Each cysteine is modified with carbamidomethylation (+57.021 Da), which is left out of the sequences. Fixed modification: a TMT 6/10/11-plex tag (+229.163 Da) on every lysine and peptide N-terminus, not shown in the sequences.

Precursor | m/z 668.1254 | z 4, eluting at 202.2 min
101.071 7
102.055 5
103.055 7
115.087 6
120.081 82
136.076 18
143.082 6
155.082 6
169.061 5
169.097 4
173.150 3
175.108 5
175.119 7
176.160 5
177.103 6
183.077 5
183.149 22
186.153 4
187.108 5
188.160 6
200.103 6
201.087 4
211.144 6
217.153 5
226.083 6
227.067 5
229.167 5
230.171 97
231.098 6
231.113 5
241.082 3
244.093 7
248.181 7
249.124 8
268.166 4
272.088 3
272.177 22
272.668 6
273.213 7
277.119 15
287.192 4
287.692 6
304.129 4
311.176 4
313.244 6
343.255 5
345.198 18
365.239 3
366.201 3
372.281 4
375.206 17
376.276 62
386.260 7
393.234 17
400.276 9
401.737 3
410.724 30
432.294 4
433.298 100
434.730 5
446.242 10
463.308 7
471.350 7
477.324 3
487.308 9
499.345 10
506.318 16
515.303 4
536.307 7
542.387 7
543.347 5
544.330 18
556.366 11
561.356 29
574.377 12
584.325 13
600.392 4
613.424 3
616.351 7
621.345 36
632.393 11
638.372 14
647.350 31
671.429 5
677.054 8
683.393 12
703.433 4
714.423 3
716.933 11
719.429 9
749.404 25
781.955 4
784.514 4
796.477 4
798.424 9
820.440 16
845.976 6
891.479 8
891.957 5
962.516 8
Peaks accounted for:
y1 376.276
y2 433.298
y2++ 217.153
y3 561.356
y4 632.393
y5 703.433
b1 393.234
b2 506.318
b3 621.345
b4 749.404
b5 820.440
b6 891.479
b7 962.516
b9++ 716.933
b11++ 845.976
y3-H2O 543.347
y3-NH3 544.330
y3-NH3++ 272.668
a1 365.239
internal AA-CO 115.087
internal AA 143.082
internal EA-H2O 183.077
internal QA 200.103
internal EA 201.087
internal DQ 244.093
internal EF-CO 249.124
internal EF 277.119
internal LK 471.350
internal KE 487.308
internal ALK 542.387
internal LKE 600.392
internal AALK 613.424
internal KEE 616.351
internal ALKE 671.429
immonium Q 101.071
immonium E 102.055
immonium F 120.081
immonium Y 136.076
whole tag 230.171
Best candidate: YLDQAAALKEEFEAAQGK
How sure: 0.99
Other possibilities: none
Modified residues: only the fixed ones | Bond coverage: 14 of 17 | Source protein: HMG box domain-containing protein (EHUX00137_LOCUS27132, A0A7S3WLN6) | Order not fixed by the main ion series: L8-K9, F12-E13

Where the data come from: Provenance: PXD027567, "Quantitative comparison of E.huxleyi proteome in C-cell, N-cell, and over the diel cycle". Sampled organism(s): Emiliania huxleyi. Cleavage enzyme: trypsin. Spectra from Q Exactive HF, fragmentation method HCD.